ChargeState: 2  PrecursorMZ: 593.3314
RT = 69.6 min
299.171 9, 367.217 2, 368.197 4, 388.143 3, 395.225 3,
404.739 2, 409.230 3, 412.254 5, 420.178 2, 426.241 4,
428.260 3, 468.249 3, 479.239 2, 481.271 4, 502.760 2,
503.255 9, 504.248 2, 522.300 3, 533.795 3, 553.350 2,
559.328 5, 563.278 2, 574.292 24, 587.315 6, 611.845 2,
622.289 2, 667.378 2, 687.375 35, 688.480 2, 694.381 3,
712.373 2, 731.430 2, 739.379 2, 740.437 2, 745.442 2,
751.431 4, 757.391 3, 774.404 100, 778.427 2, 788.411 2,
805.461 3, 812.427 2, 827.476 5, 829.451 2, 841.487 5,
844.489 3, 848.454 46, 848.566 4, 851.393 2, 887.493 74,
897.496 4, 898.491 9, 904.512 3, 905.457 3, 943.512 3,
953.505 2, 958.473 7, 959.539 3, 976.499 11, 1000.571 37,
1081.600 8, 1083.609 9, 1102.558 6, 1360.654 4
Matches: {"NALLSLAK[Formyl]GDR": "fairly confident, 90%"}
Elemental formula: C50H88N16O17
Monoisotopic mass: 1184.6513 Da
Precursor error: -2.6 ppm
Intensity explained: 56%
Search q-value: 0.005
Protein's organism: Homo sapiens
Residues the ladder does not order: N1-A2, K8-R11
What each peak is: {"503.255": "y4", "574.292": "y5", "687.375": "y6", "774.404": "y7", "887.493": "y8", "1000.571": "y9", "299.171": "b3", "412.254": "b4", "395.225": "b4-NH3", "481.271": "b5-H2O"}

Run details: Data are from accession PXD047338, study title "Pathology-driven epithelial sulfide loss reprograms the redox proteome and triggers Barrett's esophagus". Sampled organism(s): Homo sapiens. Sample conditions: material: esophageal biopsy. The digestion used trypsin. MS instrument: timsTOF Pro 2.